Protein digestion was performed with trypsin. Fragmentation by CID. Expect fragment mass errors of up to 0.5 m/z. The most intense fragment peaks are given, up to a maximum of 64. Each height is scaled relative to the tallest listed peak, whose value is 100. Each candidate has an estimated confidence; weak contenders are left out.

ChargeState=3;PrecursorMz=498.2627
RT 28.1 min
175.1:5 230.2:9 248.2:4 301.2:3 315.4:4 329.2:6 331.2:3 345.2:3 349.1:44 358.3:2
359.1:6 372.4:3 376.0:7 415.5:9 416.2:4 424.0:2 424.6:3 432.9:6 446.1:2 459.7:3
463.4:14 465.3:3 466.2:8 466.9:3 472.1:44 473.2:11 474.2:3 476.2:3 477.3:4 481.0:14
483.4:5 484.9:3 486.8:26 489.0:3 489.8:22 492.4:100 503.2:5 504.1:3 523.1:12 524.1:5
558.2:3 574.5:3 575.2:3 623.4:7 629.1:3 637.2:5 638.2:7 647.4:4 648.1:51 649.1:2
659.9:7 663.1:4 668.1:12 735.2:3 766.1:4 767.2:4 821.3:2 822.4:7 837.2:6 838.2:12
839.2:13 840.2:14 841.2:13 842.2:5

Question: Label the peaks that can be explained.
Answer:
175.1: y(1) +R
345.2: y(3) +GI
446.1: y(4) +T
503.2: y(5) +G
558.2: b(3) +[+229.1629]-NTL
415.5: b(6) 2+ +ANS
486.8: b(7)-H2O 2+
492.4: precursor-H2O 3+

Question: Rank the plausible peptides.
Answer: [+229.1629]-NTLANSC[+57.0215]GTGIR
Estimated confidence: very high

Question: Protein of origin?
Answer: Nucleus accumbens-associated protein 1 (Nacc1, Q7TSZ8), residues 396 to 407; number of other genes with the same peptide: 1.

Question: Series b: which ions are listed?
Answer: b3 and b6.

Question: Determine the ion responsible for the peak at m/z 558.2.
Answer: The ion observed at m/z 558.2 is b(3). It represents the first 3 residues (NTL), charge 1+.